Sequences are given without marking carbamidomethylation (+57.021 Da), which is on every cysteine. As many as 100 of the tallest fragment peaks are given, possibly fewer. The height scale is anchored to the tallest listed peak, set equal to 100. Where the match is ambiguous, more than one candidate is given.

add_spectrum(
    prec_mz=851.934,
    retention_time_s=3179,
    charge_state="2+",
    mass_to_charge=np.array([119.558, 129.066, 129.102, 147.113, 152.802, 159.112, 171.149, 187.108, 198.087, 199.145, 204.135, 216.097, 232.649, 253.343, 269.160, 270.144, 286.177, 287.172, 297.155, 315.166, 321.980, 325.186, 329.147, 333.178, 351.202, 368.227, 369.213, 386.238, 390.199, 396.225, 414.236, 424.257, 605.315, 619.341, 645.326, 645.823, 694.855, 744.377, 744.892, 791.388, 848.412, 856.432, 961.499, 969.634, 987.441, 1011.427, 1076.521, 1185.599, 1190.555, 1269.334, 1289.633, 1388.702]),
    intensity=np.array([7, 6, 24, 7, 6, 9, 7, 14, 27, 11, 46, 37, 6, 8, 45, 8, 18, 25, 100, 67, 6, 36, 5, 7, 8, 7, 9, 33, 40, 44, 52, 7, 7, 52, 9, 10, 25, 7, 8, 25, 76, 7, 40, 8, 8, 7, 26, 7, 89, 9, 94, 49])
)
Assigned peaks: 147.113: y1 +K, 204.135: y2 +G, 333.178: y3 +E, 390.199: y4 +G, 619.341: y6 +TK, 791.388: y8 +GD, 848.412: y9 +G, 961.499: y10 +L, 1076.521: y11 +D, 1190.555: y12 +N, 1289.633: y13 +V, 645.326: y13²⁺, 1388.702: y14 +V, 694.855: y14²⁺, 129.066: b2 +GA, 216.097: b3 +S, 315.166: b4 +V, 414.236: b5 +V, 129.102: y1-H2O, 187.108: y2-NH3, 198.087: b3-H2O, 297.155: b4-H2O, 396.225: b5-H2O, 287.172: a4, 386.238: a5, 171.149: int VV-CO, 199.145: int VV, 286.177: int SVV, 329.147: int VND, 645.823: y13²⁺ isotope
Proposed sequence: GASVVVNDLGGDTKGEGK
Conf.: almost certain
Share of listed intensity explained: 82%
Organism: Nematostella vectensis
Measured neutral mass: 1701.853 Da
Order not fixed by the main ion series: G1-A2, G11-D12, T13-K14

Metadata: The sample is from Nematostella vectensis. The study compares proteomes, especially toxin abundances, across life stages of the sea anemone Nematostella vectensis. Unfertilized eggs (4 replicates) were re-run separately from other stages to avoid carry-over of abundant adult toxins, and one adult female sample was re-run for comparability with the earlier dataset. Protease for the digest: trypsin. The instrument was Q Exactive, and the fragmentation method was HCD.